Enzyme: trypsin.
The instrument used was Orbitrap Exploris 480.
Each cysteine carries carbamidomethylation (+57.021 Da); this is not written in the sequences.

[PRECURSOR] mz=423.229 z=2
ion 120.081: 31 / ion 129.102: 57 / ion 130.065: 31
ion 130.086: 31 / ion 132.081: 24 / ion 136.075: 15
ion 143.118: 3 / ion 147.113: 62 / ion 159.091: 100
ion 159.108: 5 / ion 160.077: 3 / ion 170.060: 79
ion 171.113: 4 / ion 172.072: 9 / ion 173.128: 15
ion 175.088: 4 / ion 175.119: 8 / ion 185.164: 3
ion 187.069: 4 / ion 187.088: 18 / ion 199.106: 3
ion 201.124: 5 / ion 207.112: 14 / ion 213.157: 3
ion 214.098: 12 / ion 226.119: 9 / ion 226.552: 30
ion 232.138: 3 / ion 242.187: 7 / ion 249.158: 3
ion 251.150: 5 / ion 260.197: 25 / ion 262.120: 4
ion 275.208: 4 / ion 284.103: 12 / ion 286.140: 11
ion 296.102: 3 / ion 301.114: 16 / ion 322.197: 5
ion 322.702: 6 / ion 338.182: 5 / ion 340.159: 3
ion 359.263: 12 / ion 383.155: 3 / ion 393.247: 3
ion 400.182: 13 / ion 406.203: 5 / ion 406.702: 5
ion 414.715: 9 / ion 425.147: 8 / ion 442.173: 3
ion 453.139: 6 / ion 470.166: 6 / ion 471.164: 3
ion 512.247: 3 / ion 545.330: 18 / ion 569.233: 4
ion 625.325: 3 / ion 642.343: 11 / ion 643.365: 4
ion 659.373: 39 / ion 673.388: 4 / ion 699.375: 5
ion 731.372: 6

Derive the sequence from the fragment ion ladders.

The precursor at m/z 423.229, charge 2+, has a neutral mass of 844.443 Da.

y-ion series, C-terminus onward, starting at 19.018 (water plus a proton):
y1 147.113: +128.095 = K
y2 260.197: +113.084 = L/I
y3 359.263: +99.066 = V
y(n) 545.330: +186.067 = tentatively W, or A + D, or E + G, order unknown
y(n) 659.373: +114.043 = N
The gap from the last y ion to the whole peptide (MH+) is 186.08, which corresponds to W

Combined: WN{186.067}VLK. These steps give only the mass of each gap. I and L are not distinguished.

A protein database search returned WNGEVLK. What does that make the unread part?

186.067: GE, 186.064 by calculation
The peptide's calculated mass is 844.444 Da.

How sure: 99%
Assignments:
147.113 y1
260.197 y2
359.263 y3
545.330 y5
659.373 y6
129.102 y1-H2O
130.086 y1-NH3
242.187 y2-H2O
642.343 y6-NH3
284.103 b2-NH3
470.166 b4-NH3
569.233 b5-NH3
414.715 parent-NH3^2
286.140 GEV internal
301.114 NGE internal
400.182 NGEV internal
159.091 immonium W